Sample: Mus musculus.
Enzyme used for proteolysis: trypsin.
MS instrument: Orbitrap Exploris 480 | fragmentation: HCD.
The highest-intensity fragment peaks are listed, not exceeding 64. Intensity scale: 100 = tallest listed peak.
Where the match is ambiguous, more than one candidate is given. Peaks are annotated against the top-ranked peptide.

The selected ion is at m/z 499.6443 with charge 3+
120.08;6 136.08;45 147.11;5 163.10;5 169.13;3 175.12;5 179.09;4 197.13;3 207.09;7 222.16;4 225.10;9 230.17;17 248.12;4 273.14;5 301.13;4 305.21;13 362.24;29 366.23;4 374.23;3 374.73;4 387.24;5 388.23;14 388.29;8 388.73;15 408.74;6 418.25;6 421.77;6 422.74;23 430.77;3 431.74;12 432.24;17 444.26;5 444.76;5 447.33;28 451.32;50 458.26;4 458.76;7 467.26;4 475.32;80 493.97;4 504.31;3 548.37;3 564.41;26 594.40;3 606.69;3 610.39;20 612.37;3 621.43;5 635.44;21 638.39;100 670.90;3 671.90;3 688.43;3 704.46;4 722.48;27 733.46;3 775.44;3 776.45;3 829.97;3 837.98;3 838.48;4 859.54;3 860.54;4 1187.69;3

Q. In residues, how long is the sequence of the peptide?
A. Number of residues: 8.

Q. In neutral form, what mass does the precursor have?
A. Take the m/z, subtract 1.00728, multiply what remains by 3, and you get 1495.911 Da.

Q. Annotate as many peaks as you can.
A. 136.08 -> Imm-Y | 207.09 -> int(HS-H2O) | 225.10 -> int(HS) | 273.14 -> int(YH-CO) | 301.13 -> int(YH) | 305.21 -> cleaved tag | 362.24 -> b1 | 388.23 -> b4(2+) | 422.74 -> b5-H2O(2+) | 431.74 -> b5(2+) | 447.33 -> a2 | 451.32 -> y1 | 458.26 -> b6-H2O(2+) | 467.26 -> b6(2+) | 475.32 -> b2 | 564.41 -> y2 | 610.39 -> a3 | 635.44 -> y3 | 638.39 -> b3 | 704.46 -> y4-H2O | 722.48 -> y4 | 775.44 -> b4 | 859.54 -> y5 | 860.54 -> y5 isotope

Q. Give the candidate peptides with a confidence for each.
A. [TMTpro]-GIYHSALK[TMTpro]
Assignment confidence: high, 99%